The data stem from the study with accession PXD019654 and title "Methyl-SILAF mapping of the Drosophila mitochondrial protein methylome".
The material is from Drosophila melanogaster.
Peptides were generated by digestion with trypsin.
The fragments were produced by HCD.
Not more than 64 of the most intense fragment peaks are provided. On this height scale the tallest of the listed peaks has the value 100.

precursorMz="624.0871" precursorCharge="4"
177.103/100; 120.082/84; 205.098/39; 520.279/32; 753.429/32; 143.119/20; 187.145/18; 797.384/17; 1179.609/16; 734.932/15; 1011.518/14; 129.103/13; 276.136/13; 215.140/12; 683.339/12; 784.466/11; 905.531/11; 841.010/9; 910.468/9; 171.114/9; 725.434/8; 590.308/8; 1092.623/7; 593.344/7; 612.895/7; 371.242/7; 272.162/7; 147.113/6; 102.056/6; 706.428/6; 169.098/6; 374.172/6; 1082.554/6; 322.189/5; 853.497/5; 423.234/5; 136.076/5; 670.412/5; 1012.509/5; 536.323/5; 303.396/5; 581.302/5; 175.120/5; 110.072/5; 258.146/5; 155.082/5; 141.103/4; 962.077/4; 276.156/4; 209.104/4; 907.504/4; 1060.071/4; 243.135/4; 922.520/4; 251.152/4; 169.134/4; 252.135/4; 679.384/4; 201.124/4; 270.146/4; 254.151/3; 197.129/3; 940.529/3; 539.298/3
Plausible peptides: {"GFAVTLAHIFKEPATINYPFEK": "near certain"}
Chemical formula: C120H177N27O31 | Calculated monoisotopic mass: 2492.3104 Da | Precursor error: +3.6 ppm | Bond coverage: 13 of 21 | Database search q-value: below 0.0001 | From protein: NADH dehydrogenase (ubiquinone) 23 kDa subunit (ND-23, Q9VF27) | Species: Drosophila melanogaster | Precursor neutral mass: 2492.319 Da
Matched peaks:
m/z 147.113: y1
m/z 276.156: y2
m/z 520.279: y4
m/z 683.339: y5
m/z 797.384: y6
m/z 910.468: y7
m/z 1011.518: y8
m/z 1082.554: y9
m/z 1179.609: y10
m/z 590.308: y10^2
m/z 1060.071: y18^2
m/z 205.098: b2
m/z 276.136: b3
m/z 593.344: b11^2
m/z 129.103: y1-18
m/z 258.146: y2-18
m/z 581.302: y10-18^2
m/z 177.103: a2
m/z 141.103: internal PA-28
m/z 143.119: internal AV-28
m/z 169.098: internal PA
m/z 171.114: internal AV
m/z 187.145: internal TL-28
m/z 197.129: internal TL-18
m/z 201.124: internal VT
m/z 209.104: internal AH
m/z 215.140: internal TL
m/z 251.152: internal HI
m/z 252.135: internal PAT-18
m/z 254.151: internal AVT-18
m/z 270.146: internal PAT
m/z 272.162: internal AVT
m/z 322.189: internal LAH
m/z 374.172: internal PFE
m/z 423.234: internal TLAH
m/z 102.056: imm E
m/z 110.072: imm H
m/z 120.082: imm F
m/z 136.076: imm Y